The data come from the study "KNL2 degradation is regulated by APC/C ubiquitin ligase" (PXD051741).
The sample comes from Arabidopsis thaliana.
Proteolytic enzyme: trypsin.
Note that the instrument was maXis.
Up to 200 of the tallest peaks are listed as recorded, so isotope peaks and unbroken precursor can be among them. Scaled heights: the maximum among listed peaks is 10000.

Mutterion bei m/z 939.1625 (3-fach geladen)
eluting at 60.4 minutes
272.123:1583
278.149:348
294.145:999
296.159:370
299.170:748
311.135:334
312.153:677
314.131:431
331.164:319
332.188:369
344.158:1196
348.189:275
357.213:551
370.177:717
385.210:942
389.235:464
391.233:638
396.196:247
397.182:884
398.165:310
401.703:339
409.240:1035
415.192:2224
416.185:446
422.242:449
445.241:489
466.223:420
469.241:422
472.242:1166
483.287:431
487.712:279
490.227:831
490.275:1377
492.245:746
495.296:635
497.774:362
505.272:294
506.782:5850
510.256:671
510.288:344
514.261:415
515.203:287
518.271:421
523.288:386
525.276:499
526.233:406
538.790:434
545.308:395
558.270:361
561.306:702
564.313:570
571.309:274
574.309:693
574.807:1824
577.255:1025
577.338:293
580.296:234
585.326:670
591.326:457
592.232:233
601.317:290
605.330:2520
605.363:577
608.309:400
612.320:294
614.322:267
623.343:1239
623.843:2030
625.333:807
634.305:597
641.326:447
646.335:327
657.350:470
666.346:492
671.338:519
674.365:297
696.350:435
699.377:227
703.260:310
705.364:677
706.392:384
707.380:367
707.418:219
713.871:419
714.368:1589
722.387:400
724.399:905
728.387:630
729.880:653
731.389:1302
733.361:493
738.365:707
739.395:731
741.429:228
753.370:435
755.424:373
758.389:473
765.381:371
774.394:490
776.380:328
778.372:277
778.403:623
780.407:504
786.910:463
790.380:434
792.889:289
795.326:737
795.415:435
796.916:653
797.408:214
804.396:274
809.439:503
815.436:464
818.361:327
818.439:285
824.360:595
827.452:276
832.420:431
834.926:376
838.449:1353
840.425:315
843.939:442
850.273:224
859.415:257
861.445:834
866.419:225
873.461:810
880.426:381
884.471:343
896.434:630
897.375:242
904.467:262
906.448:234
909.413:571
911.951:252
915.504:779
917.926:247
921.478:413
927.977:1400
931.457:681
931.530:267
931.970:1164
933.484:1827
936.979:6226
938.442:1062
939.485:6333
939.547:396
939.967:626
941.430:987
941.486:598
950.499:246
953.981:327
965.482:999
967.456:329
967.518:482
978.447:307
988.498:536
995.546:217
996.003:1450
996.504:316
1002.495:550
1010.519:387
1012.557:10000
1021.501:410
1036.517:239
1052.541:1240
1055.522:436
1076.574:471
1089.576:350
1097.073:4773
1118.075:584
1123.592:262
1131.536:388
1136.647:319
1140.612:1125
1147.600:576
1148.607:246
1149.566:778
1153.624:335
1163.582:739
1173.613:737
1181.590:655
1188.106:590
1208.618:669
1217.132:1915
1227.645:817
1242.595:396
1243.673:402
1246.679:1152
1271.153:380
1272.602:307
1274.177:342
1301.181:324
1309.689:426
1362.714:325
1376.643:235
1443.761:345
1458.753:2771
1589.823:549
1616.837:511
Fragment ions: 490.275 = y4; 591.326 = y5 +T; 705.364 = y6 +N; 915.504 = y8 +PI; 1012.557 = y9 +P; 506.782 = y9^2+; 1140.612 = y10 +Q; 1227.645 = y11 +S; 614.322 = y11^2+; 1097.073 = y20^2+; 1153.624 = y21^2+ +L; 1301.181 = y24^2+ +PPT; 312.153 = b3 +(ac)-ATP; 510.256 = b5 +PT; 623.343 = b6 +L; 497.774 = y9-18^2+; 1123.592 = y10-17; 1243.673 = y23-18^2+; 294.145 = b3-18; 492.245 = b5-18; 605.330 = b6-18; 1443.761 = b14-17; 933.484 = p-17^3+; 278.149 = internal TPP-18; 296.159 = internal TPP; 299.170 = internal QAV; 344.158 = internal TNQ; 422.242 = internal PPIN; 523.288 = internal PPINT; 605.363 = internal PPTLPV
Possible sequences:
  (ac)-ATPPTLPVTNQQAVQSQPPINTPAFR - 90%
PTMs: acetylation on the N-terminus; Calculated mass: 2814.4664 Da; Measured neutral mass: 2814.466 Da